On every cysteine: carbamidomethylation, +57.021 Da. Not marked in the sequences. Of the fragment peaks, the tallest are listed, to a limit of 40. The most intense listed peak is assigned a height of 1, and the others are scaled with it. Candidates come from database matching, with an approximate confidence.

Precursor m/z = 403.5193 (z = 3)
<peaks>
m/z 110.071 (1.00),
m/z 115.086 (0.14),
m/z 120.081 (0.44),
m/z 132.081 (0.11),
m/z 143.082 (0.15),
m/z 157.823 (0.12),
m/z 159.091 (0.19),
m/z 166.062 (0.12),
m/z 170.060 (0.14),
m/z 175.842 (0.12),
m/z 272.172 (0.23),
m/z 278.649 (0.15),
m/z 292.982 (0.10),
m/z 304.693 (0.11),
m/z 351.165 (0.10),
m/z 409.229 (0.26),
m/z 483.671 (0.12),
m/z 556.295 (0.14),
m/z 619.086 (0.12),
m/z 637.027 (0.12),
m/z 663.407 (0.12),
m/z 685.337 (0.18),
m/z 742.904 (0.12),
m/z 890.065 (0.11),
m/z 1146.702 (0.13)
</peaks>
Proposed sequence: DGDHVEFHRP (0.90)
Elemental formula: C52H73N17O17
Intensity explained: 52%
Residues whose order the peaks leave open: D1-V5, R9-P10
Explained peaks: y2 at 272.172, y3 at 409.229, y4 at 556.295, y4^2 at 278.649, y5 at 685.337, immonium H at 110.071, immonium F at 120.081

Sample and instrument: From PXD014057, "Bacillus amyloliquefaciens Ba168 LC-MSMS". Sample origin: Bacillus amyloliquefaciens. The sample: strain: Ba168 (CGMCC 6462); material: culture supernatant proteins; medium: inorganic nitrogen medium (glucose, ammonium sulfate); time: 72 h; extract: ammonium sulfate precipitate, tryptic digest. Proteolysis: trypsin. The instrument used was Q Exactive.